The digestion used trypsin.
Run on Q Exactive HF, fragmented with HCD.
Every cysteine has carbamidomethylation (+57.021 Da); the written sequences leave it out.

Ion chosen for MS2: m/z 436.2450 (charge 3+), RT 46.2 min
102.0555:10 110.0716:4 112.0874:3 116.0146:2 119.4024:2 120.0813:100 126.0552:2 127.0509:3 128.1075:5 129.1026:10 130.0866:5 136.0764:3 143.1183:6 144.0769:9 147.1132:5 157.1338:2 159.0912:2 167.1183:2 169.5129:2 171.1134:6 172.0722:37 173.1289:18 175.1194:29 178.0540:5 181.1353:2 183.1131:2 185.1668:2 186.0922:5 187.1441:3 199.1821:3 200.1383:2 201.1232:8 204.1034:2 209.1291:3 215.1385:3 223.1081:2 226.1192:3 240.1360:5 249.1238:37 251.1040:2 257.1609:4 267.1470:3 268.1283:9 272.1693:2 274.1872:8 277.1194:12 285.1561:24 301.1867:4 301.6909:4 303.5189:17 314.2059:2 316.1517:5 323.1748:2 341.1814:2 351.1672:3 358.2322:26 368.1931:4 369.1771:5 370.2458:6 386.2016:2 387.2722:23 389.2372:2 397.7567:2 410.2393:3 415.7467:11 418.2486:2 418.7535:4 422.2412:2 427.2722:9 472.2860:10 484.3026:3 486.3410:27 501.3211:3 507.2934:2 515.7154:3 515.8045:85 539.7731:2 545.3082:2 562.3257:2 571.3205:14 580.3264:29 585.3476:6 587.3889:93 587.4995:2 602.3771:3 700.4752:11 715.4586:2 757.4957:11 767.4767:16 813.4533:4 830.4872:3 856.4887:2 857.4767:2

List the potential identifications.
FESIDITGIRR 99%

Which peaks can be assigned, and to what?
175.1194 [y1 +R] | 501.3211 [y4 +GIR] | 602.3771 [y5 +T] | 301.6909 [y5++] | 715.4586 [y6 +I] | 358.2322 [y6++] | 830.4872 [y7 +D] | 415.7467 [y7++] | 472.2860 [y8++ +I] | 515.8045 [y9++ +S] | 580.3264 [y10++ +E] | 277.1194 [b2 +FE] | 484.3026 [y4-NH3] | 585.3476 [y5-NH3] | 813.4533 [y7-NH3] | 507.2934 [y9-NH3++] | 571.3205 [y10-H2O++] | 249.1238 [a2] | 143.1183 [internal-GI-CO] | 171.1134 [internal-GI] | 173.1289 [internal-SI-CO] | 183.1131 [internal-SI-H2O] | 187.1441 [internal-IT-CO] | 201.1232 [internal-SI] | 215.1385 [internal-IT] | 316.1517 [internal-SID] | 102.0555 [imm. E] | 112.0874 [imm. R-NH3] | 120.0813 [imm. F]
Apparently also in the isolation window: NGLTVLVR (2+, m/z 436.27): 172.0722 [b2] | 274.1872 [y2] | 285.1561 [b3] | 386.2016 [b4] | 387.2722 [y3] | 486.3410 [y4] | 587.3889 [y5] | 700.4752 [y6] | 757.4957 [y7]